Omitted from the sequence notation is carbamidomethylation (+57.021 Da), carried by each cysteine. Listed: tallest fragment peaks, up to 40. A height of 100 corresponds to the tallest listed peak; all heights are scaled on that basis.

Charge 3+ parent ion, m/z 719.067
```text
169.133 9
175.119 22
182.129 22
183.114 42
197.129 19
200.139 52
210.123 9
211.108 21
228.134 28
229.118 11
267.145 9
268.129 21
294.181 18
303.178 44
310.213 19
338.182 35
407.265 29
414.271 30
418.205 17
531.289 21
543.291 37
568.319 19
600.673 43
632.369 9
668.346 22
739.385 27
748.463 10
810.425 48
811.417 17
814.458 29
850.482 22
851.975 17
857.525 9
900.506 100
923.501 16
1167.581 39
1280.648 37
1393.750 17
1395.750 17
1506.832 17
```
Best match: QVGAPPVLLLDEIAAHLDAGR
Confidence in the match: 0.99
Modified residues: none
Bond coverage: 15 of 20
Protein match: DNA replication and repair protein RecF (recF, Q5LWV2)
Species: Ruegeria pomeroyi
Residues whose order the peaks leave open: Q1-V2, G3-A4, P6-V7, D11-E12, A19-G20
Ions assigned: y17^2 (900.506); a2 (200.139); y8 (810.425); y3 (303.178); y11 (1167.581); y12 (1280.648); b4-H2O (338.182); int(PPVL) (407.265); b2 (228.134); y7 (739.385); y6 (668.346); y1 (175.119); b2-NH3 (211.108); y5 (531.289); b3-NH3 (268.129); int(PVL) (310.213); int(PV) (197.129); int(PPV) (294.181); y14 (1506.832); y4 (418.205); y13 (1393.750); y16^2 (851.975); y9 (923.501); int(LD) (229.118); b3-H2O (267.145); int(PV-CO) (169.133); b9-H2O (857.525); b2-H2O (210.123)

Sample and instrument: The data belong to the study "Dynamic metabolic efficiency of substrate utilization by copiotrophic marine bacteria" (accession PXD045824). Species in the dataset: Alteromonas macleodii and Ruegeria pomeroyi DSS-3. Enzyme used for proteolysis: trypsin. Measured on Orbitrap Fusion.